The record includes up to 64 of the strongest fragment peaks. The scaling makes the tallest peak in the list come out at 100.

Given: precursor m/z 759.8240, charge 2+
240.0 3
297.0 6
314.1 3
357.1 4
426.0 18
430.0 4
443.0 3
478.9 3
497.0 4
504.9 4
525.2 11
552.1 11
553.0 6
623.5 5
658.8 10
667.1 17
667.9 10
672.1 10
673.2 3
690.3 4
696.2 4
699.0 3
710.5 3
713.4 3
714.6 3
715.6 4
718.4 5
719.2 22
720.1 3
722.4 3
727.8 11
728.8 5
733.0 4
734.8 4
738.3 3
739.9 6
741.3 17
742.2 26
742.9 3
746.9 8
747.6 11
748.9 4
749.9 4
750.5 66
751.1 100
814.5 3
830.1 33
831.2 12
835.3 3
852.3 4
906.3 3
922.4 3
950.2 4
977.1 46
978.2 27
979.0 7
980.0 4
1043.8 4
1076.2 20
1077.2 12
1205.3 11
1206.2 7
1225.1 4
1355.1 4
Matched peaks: y4 552.1 | y5 +D 667.1 | y6 +Y 830.1 | y7 +M(ox) 977.1 | y8 +V 1076.2 | y9 +E 1205.3 | b4 443.0 | b7 +VM(ox)Y 852.3 | b3-NH3 297.0 | b4-NH3 426.0 | b6-NH3 672.1 | b8-NH3 950.2 | prec-H2O²⁺ 750.5 | b6-NH3+i 673.2 | y6+i 831.2 | y7+i 978.2 | y8+i 1077.2 | y9+i 1206.2
Proposed peptides:
#1 QGQEVM(ox)YDFEEK (99%)
Modified residues: oxidation on M6
Chemical formula: C65H95N15O25S
Error: -0.6 ppm
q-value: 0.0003
Organism: Ceratopteris richardii
Precursor neutral mass: 1517.633 Da
Stretches of unproven order: Q1-Q3, F9-K12

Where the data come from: Taxon: Ceratopteris richardii. The protein sample was treated with trypsin for digestion. Instrument used: Orbitrap Fusion. Fragment masses are of low resolution, good to about 0.5 m/z.